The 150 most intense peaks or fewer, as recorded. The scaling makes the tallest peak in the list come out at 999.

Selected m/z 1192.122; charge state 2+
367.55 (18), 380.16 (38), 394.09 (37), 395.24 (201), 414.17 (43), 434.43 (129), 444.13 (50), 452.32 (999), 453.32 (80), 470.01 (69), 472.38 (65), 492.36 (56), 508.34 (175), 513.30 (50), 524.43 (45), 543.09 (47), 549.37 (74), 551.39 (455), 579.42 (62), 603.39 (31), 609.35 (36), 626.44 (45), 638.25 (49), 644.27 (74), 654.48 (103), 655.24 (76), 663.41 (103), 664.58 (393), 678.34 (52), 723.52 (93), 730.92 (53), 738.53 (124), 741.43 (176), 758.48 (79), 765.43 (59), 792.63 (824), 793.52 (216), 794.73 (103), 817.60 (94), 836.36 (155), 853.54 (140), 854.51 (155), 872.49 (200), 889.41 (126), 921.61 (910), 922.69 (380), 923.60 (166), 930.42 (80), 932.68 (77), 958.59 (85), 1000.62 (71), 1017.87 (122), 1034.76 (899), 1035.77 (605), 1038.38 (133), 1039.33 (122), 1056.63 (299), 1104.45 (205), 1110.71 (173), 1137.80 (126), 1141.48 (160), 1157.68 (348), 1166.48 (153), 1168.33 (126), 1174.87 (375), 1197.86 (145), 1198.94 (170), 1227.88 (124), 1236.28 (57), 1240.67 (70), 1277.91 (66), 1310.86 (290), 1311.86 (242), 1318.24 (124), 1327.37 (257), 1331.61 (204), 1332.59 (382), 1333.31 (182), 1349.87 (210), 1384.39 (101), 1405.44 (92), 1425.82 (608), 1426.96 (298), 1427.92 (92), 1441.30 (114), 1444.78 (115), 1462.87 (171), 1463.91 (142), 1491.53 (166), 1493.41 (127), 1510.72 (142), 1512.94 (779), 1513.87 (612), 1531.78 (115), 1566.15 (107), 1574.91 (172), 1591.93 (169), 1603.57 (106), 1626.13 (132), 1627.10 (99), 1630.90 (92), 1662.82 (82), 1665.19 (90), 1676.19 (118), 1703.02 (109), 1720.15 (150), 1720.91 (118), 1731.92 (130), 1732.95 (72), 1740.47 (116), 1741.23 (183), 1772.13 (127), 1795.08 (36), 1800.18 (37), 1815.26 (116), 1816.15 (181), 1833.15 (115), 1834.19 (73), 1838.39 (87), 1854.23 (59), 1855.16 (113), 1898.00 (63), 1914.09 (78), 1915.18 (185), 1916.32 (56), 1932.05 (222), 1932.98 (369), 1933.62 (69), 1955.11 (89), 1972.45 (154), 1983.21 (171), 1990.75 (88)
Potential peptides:
  SIAEENNLSDLYLEQLVGPLR[Label:13C(6)15N(4)] [0.99]
Calculated mass: 2382.2306 Da
Explained intensity: 52%
Bonds covered: 15 of 20
Protein match: Uncharacterized protein (NWMN_1528, A0A0H3K8V5)
Protein positions: 30-50
Taxon: Staphylococcus aureus
Measured neutral mass: 2382.229 Da
Fragment annotation:
y3 395.24
y4-H2O 434.43
y4 452.32
y4+i 453.32
b5-NH3 513.30
y5 551.39
b6-H2O 626.44
b6 644.27
y6 664.58
b7-NH3 741.43
b7 758.48
y7 792.63
y7+i 793.52
b8-H2O 853.54
b8-NH3 854.51
y8 921.61
y8+i 922.69
b9 958.59
y9 1034.76
y9+i 1035.77
y18²⁺ or b10-NH3 1056.63
y10 1197.86
y11 1310.86
y11+i 1311.86
b12-H2O 1331.61
y12 1425.82
y12+i 1426.96
b13-H2O 1444.78
b13 1462.87
b13+i 1463.91
y13 1512.94
y13+i 1513.87
b14 1591.93
y14 1626.13
y14+i 1627.10
y16 1854.23
b17-H2O 1914.09
b17 1932.05
y17 1983.21

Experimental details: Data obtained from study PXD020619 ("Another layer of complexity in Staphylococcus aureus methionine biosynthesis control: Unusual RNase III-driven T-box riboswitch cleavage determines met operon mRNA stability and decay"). Origin (species): Staphylococcus aureus subsp. aureus str. Newman. Digestion was done with trypsin. Expect fragment mass errors of up to 0.5 m/z.